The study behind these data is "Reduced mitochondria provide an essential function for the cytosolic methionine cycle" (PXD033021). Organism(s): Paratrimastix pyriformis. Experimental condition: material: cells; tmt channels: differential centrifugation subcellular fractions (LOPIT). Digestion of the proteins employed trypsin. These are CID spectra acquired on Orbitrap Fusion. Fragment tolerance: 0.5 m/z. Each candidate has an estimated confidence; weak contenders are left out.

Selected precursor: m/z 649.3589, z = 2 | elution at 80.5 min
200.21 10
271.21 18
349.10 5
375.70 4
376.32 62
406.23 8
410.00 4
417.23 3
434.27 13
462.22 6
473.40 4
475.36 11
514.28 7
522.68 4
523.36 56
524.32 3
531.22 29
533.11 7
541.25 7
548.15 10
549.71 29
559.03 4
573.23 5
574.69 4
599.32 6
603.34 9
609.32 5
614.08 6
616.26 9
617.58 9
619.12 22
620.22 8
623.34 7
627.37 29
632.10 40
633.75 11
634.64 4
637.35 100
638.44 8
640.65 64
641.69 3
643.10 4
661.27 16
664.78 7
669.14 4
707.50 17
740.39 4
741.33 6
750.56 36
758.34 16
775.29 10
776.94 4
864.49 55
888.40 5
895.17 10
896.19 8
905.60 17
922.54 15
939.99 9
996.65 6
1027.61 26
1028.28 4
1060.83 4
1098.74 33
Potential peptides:
  AQAYNLNFK[TMT6plex], 0.99
Mass error: +0.2 ppm; Cleavages seen: 8 of 8; Protein: phosphopyruvate hydratase (PAPYR_1396, A0SNX4); Species: Paratrimastix pyriformis
Assigned peaks: {"200.21": "b2+", "271.21": "b3+", "376.32": "y1+", "406.23": "a4+", "417.23": "b4-NH3+", "434.27": "b4+", "523.36": "y2+", "524.32": "y2+ isotope", "531.22": "b5-NH3+", "548.15": "b5+", "549.71": "y7++", "614.08": "y8++", "637.35": "y3+", "638.44": "y3+ isotope", "640.65": "precursor-H2O++", "661.27": "b6+", "750.56": "y4+", "758.34": "b7-NH3+", "775.29": "b7+", "864.49": "y5+", "905.60": "b8-NH3+", "922.54": "b8+", "1027.61": "y6+", "1098.74": "y7+"}